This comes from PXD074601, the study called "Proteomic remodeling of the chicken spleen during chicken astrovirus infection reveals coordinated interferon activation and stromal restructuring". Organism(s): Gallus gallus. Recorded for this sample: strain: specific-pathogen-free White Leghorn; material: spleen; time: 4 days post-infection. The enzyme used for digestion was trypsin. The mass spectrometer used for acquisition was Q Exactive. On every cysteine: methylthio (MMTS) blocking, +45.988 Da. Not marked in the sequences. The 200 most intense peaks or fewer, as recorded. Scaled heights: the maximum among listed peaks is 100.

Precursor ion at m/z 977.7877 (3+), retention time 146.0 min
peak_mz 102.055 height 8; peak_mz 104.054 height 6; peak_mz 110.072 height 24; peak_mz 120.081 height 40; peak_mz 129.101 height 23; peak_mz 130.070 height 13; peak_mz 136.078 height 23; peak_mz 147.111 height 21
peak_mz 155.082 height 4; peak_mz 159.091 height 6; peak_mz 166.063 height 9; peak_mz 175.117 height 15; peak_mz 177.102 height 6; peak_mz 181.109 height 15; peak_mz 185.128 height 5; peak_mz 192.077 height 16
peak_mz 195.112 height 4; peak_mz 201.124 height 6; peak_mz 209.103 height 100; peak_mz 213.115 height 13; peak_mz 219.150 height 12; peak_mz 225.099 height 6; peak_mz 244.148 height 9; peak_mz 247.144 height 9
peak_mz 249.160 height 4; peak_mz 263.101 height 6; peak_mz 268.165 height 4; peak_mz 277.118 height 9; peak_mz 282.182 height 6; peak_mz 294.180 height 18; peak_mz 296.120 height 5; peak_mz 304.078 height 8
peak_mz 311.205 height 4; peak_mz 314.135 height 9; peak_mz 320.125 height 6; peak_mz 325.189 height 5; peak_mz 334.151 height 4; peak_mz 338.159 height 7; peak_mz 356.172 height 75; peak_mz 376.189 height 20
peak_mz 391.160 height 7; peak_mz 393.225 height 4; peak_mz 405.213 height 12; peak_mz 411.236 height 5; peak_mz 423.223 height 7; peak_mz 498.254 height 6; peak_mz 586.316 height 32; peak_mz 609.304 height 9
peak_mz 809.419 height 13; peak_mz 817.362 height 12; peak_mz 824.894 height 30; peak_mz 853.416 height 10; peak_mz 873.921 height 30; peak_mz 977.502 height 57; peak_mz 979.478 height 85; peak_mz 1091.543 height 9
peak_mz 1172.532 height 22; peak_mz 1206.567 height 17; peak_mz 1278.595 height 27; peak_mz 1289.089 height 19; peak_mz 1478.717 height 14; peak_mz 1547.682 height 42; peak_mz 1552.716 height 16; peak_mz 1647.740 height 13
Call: AHFPDTLAGFDLVGNEDEGHSLWEFK 90%
Mods: none | Chemical formula: C134H187N33O42 | Calculated mass: 2930.3511 Da | Error: -3.4 ppm | Cleavages seen: 10 of 25 | Neutral mass: 2930.341 Da | Stretches of unproven order: A1-H2, P4-A8, G9-D11, L12-V13, G14-H20, S21-L22
Ion assignments: imm. E = 102.055, imm. H = 110.072, imm. F = 120.081, y1-H2O+ = 129.101, y1+ = 147.111, imm. W = 159.091, a2+ = 181.109, internal LA = 185.128, internal SL = 201.124, b2+ = 209.103, internal HS = 225.099, internal FD = 263.101, internal EF = 277.118, y2+ = 294.180, internal PDT = 314.135, internal GFD = 320.125, b3-H2O+ = 338.159, b3+ = 356.172, internal AGFD = 391.160, y6++ = 405.213, y3+ = 423.223, internal PDTLA = 498.254, y4+ = 609.304, y6+ = 809.419, b8+ = 853.416, b11+ = 1172.532, y13+ = 1547.682